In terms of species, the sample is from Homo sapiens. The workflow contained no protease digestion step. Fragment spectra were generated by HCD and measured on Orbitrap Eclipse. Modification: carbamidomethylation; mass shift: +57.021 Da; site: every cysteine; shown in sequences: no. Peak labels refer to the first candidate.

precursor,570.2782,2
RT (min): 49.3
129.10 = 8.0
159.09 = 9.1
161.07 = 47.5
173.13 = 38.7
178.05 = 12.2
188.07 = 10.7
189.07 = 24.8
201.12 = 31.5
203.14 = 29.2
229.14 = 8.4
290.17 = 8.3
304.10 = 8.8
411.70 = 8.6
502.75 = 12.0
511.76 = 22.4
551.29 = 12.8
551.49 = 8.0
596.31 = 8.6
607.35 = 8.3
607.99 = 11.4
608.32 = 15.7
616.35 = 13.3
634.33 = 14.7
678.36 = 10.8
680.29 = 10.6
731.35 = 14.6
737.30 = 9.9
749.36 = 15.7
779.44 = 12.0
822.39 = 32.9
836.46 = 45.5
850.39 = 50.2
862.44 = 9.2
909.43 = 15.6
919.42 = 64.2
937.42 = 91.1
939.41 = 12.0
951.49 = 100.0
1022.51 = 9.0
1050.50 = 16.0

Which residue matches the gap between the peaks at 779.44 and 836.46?
Between the peaks lies a gap of 57.02, matching glycine (G), for which the residue mass is 57.02.

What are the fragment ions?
{"203.14": "y2 +LA", "290.17": "y3 +S", "779.44": "y7", "836.46": "y8 +G", "951.49": "y9 +D", "189.07": "b2 +GM", "304.10": "b3 +D", "737.30": "b7", "850.39": "b8 +I", "937.42": "b9 +S", "1050.50": "b10 +L", "919.42": "b9-H2O", "161.07": "a2", "822.39": "a8", "909.43": "a9", "1022.51": "a10", "173.13": "int. IS-CO", "201.12": "int. IS"}

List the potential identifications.
GMDGYRGISLA, high, 99%

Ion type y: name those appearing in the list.
y2, y3, y7, y8 and y9.